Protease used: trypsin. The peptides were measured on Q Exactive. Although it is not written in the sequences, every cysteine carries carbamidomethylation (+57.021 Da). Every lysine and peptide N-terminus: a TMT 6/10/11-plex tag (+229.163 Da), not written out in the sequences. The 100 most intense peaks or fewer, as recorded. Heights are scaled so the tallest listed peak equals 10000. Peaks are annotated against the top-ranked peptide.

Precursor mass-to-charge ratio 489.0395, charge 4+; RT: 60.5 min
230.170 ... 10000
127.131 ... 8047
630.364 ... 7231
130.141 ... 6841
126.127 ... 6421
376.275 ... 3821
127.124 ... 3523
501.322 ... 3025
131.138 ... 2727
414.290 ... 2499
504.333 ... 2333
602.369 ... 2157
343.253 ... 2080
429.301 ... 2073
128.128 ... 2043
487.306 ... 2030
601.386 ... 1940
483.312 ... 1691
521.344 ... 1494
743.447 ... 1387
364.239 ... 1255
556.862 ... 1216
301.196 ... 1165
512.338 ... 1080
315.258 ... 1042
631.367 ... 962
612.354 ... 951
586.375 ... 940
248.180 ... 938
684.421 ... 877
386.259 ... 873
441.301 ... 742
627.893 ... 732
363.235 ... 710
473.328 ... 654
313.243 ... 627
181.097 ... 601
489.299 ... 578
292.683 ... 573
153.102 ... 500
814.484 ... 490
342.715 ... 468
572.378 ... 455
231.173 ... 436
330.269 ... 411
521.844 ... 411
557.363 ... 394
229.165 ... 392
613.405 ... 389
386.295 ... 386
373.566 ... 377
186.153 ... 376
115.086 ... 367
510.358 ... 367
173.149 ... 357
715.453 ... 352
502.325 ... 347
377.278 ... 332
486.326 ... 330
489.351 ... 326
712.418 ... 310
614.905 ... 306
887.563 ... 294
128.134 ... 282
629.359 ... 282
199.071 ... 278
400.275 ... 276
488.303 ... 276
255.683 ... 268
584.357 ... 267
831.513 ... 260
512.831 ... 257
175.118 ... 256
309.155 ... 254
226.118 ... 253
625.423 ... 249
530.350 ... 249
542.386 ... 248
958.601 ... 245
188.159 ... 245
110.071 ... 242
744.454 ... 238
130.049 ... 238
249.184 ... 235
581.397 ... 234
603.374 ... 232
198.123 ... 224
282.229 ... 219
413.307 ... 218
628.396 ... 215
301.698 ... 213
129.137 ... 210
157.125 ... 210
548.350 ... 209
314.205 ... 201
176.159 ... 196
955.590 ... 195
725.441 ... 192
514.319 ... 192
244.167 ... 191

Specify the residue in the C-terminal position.
The residue is lysine (K).

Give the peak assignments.
376.275 -> y1; 504.333 -> y2; 601.386 -> y3; 301.196 -> y3^2+; 343.253 -> b1; 414.290 -> b2; 501.322 -> b3; 630.364 -> b4; 743.447 -> b5; 814.484 -> b6; 586.375 -> b7^2+; 487.306 -> y2-NH3; 584.357 -> y3-NH3; 292.683 -> y3-NH3^2+; 684.421 -> y4-H3PO4; 342.715 -> y4-H3PO4^2+; 521.344 -> y5-H3PO4^2+; 556.862 -> y6-H3PO4^2+; 613.405 -> y7-H3PO4^2+; 483.312 -> b3-H2O; 612.354 -> b4-H2O; 725.441 -> b5-H2O; 627.893 -> b8-H3PO4^2+; 315.258 -> a1; 386.295 -> a2; 473.328 -> a3; 602.369 -> a4; 715.453 -> a5; 198.123 -> internal-PQ-CO; 226.118 -> internal-PQ; 429.301 -> internal-AK; 542.386 -> internal-LAK; 230.170 -> cleaved tag; 126.127 -> tag reporter; 127.124 -> tag reporter; 127.131 -> tag reporter; 128.128 -> tag reporter; 128.134 -> tag reporter; 129.137 -> tag reporter; 130.141 -> tag reporter; 131.138 -> tag reporter; 231.173 -> cleaved tag M+1; 301.698 -> y3^2+ M+1; 377.278 -> y1 M+1; 502.325 -> b3 M+1; 521.844 -> y5-H3PO4^2+ M+1; 557.363 -> y6-H3PO4^2+ M+1; 603.374 -> a4 M+1; 628.396 -> b8-H3PO4^2+ M+1; 631.367 -> b4 M+1; 744.454 -> b5 M+1

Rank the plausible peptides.
#1 LASELAKT[Phospho]PQK (99%)